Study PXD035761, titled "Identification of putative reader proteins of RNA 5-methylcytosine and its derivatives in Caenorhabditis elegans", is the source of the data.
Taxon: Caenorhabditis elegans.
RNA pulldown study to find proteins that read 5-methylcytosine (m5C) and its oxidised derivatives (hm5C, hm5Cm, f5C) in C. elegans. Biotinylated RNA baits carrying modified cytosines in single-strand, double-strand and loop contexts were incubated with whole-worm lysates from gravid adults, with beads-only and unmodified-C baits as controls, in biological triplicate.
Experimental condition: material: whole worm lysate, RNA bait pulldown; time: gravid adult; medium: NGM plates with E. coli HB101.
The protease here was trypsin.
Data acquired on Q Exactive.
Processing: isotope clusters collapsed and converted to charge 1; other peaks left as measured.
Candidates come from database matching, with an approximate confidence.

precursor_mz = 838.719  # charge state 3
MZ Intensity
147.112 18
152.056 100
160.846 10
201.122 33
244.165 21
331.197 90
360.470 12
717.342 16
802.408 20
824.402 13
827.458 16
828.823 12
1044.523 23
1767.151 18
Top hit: DLTTSQAFQDFDTNQDGWISPK (90%)
Monoisotopic mass: 2513.1347 Da
Share of listed intensity explained: 50%
Bond coverage: 5 of 21
Order not fixed by the main ion series: D1-A7, F8-Q15, D16-I19
Ions assigned: 147.112 -> y1 | 201.122 -> a2 | 244.165 -> y2 | 331.197 -> y3 | 717.342 -> b7 | 802.408 -> y7